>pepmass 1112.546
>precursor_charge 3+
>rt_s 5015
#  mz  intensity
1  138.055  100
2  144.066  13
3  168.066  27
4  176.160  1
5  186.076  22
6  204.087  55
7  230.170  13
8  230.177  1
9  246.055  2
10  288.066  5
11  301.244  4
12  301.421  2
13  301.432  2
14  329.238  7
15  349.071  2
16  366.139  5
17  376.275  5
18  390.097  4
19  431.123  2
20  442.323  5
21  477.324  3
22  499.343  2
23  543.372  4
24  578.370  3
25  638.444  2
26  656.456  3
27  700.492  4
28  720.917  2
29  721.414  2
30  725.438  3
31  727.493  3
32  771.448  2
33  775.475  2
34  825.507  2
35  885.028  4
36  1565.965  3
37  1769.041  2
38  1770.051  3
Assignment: (tmt)-VLTLANFTTK(tmt) plus an N-glycan near 1769 Da; its composition is open, taking the precursor as the M+1 isotope peak
Conf.: probable, 90%
Observed mass: 3334.616 Da
Ion assignments: 138.055 is HexNAc fragment, 204.087 is HexNAc, 168.066 is HexNAc-2H2O, 186.076 is HexNAc-H2O, 230.170 is tag ion, 144.066 is HexNAc fragment, 329.238 is b1, 366.139 is HexHexNAc, 376.275 is y1, 442.323 is b2, 543.372 is b3, 885.028 is Y1 2+, 301.244 is a1, 578.370 is y3, 725.438 is y4, 477.324 is y2, 656.456 is b4, 1770.051 is Y1 M+1, 1565.965 is Y0, 727.493 is b5, 1769.041 is Y1, 638.444 is b4-H2O

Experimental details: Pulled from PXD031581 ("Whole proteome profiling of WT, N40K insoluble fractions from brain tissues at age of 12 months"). The sample comes from Mus musculus. Proteolysis was carried out with trypsin. These are HCD spectra acquired on Q Exactive HF.